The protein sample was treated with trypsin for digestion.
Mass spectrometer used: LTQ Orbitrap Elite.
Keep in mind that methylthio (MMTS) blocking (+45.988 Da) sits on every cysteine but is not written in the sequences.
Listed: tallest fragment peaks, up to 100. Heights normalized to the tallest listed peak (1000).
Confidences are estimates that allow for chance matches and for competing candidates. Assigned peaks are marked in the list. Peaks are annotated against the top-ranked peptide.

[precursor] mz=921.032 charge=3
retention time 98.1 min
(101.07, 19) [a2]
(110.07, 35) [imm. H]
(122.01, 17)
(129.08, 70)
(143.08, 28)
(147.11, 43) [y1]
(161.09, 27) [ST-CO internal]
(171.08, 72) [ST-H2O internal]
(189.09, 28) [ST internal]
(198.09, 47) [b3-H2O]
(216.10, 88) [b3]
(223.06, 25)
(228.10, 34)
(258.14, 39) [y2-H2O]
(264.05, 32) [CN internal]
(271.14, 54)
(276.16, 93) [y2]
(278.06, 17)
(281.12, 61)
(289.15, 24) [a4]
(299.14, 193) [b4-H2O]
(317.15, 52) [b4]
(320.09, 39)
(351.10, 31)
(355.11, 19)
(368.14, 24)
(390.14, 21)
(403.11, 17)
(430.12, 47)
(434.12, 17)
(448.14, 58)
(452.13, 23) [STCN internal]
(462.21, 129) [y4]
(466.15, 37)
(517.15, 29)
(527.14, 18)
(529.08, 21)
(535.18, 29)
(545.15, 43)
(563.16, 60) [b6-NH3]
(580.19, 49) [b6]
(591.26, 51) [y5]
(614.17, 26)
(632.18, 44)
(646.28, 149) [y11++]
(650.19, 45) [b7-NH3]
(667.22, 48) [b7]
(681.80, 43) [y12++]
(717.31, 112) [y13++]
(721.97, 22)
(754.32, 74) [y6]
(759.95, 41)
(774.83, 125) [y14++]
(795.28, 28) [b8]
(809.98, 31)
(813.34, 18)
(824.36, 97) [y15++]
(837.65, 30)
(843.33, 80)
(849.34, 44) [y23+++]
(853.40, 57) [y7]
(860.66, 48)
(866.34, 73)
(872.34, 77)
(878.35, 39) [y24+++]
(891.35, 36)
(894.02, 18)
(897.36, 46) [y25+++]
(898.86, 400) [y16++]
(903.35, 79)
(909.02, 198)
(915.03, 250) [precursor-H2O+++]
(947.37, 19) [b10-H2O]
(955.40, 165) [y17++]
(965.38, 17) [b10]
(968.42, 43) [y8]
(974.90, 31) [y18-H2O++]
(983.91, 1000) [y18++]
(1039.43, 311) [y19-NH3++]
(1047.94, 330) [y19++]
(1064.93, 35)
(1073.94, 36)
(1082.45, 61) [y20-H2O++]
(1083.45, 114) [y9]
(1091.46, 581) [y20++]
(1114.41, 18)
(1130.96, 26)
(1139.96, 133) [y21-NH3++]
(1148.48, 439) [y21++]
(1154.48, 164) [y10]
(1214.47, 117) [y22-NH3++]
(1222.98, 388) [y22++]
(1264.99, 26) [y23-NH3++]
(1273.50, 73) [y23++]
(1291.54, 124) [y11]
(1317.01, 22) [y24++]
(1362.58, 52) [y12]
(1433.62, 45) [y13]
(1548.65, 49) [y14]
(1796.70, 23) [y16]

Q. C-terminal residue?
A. The residue is lysine (K).

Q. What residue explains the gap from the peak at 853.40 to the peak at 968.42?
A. The gap comes to 115.02. The residue that fits is aspartate (D), residue mass 115.03.

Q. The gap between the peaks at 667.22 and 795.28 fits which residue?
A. Gap: 128.06 | Match: glutamine (Q) | Residue mass: 128.06

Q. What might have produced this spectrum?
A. AGSTCNSQGLCVDAAHADDVYEGEEK (prob. 99%)